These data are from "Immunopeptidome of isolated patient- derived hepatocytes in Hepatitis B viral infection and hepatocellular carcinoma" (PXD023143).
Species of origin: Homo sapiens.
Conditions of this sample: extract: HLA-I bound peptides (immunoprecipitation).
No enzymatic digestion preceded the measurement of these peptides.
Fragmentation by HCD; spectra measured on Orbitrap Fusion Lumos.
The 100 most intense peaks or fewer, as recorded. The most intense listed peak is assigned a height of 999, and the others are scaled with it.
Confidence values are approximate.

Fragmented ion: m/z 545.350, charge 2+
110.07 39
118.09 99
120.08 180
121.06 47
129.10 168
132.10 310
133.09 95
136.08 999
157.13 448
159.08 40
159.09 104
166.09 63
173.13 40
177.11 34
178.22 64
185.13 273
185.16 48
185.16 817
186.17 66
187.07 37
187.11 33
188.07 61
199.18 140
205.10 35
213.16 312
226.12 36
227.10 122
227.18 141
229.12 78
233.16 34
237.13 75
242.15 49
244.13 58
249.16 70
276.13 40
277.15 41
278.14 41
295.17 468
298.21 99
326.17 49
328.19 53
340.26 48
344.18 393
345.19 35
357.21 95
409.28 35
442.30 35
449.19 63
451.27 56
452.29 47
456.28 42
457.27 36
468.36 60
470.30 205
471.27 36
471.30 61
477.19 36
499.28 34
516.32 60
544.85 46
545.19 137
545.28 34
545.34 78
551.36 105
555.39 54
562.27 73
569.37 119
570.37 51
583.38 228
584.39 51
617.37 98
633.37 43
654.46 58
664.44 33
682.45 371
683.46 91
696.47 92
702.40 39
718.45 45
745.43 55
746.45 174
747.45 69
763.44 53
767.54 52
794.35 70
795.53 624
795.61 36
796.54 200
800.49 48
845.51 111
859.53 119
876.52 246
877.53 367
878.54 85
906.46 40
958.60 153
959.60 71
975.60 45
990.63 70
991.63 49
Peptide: VLDKLLLYL, 99%
Mods: none | Chemical formula: C54H92N10O13 | Bond coverage: 8 of 8 | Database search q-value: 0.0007 | Species: Homo sapiens | Measured neutral mass: 1088.685 Da | Residues whose order the peaks leave open: none
Peak annotations:
132.10: y1+
136.08: imm Y
185.16: a2+
186.17: a2+ iso1
199.18: internal LL-CO
213.16: b2+
227.18: internal LL
229.12: internal LD
244.13: internal DK
277.15: y2-H2O+
295.17: y2+
328.19: b3+
340.26: internal LLL
357.21: internal LDK
456.28: b4+
468.36: internal KLLL
470.30: internal LDKL
471.30: internal LDKL iso1
551.36: b5-H2O+
569.37: b5+
570.37: b5+ iso1
654.46: a6+
664.44: b6-H2O+
682.45: b6+
683.46: b6+ iso1
767.54: a7+
795.53: b7+
796.54: b7+ iso1
859.53: y7-H2O+
877.53: y7+
878.54: y7+ iso1
958.60: b8+
959.60: b8+ iso1
990.63: y8+
991.63: y8+ iso1